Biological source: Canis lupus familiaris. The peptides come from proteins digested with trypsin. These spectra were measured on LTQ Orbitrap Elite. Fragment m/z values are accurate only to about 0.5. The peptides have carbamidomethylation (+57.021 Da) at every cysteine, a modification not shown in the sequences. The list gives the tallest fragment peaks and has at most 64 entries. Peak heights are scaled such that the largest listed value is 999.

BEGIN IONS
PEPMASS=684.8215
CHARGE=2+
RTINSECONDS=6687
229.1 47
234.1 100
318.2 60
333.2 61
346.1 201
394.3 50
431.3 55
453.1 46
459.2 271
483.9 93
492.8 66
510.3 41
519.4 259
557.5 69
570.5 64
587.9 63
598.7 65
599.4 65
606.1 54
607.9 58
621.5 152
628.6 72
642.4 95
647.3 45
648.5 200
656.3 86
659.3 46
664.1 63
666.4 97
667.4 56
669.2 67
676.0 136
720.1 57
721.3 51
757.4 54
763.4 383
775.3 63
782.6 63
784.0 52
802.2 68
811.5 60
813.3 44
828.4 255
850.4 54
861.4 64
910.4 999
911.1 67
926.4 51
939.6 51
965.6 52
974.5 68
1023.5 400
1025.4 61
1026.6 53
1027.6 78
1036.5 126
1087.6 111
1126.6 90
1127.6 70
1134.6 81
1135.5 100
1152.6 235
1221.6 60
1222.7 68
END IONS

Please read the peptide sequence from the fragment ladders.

A neutral mass of 1367.628 Da follows from the precursor at m/z 684.8215 with charge 2+.

y ladder, starting at 19.018 for water plus a proton, read from the C-terminus:
y2 234.1: +215.1 = perhaps K/Q + S, or N + T (order unknown)
y3 333.2: +99.1 = V
y4 519.4: +186.2 = W
y5 648.5: +129.1 = E
y6 763.4: +114.9 = D
y7 910.4: +147.0 = F
y8 1023.5: +113.1 = L/I
y9 1152.6: +129.1 = E
Interval from the last y ion to the full peptide (MH+): 216.0 = perhaps D + T, or E + S (order unknown)

b series | from N-terminus | start H+ (1.007):
b(n) 346.1: +345.1 = a gap (residues unknown)
b(n) 459.2: +113.1 = L/I
b(n) 721.3: +262.1 = perhaps D + F, or D + M(+15.99), or M + M, or V + Y (order unknown)
b(n) 850.4: +129.1 = E
b(n) 1036.5: +186.1 = W
b(n) 1135.5: +99.0 = V
b(n) 1222.7: +87.2 = S
Between the last b ion and the whole peptide (MH+ - H2O): 127.9 = K/Q

So far the sequence reads <gap 216.0>ELFDEWVS(K/Q), with masses in place of the unread parts. Leu and Ile weigh the same, so both are written L.

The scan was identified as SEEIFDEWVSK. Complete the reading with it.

SE weighs 216.075, for the gap of 216.0.
The whole peptide comes to 1367.625 Da, against 1367.628 measured.

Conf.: very strong, 99%
Matched peaks: 234.1: y_2 | 318.2: a_3 | 333.2: y_3 | 346.1: b_3 | 431.3: a_4 | 459.2: b_4 | 519.4: y_4 | 648.5: y_5 | 676.0: p-H2O++ | 721.3: b_6 | 763.4: y_6 | 850.4: b_7 | 910.4: y_7 | 1023.5: y_8 | 1036.5: b_8 | 1134.6: y_9-H2O | 1135.5: b_9 | 1152.6: y_9 | 1222.7: b_10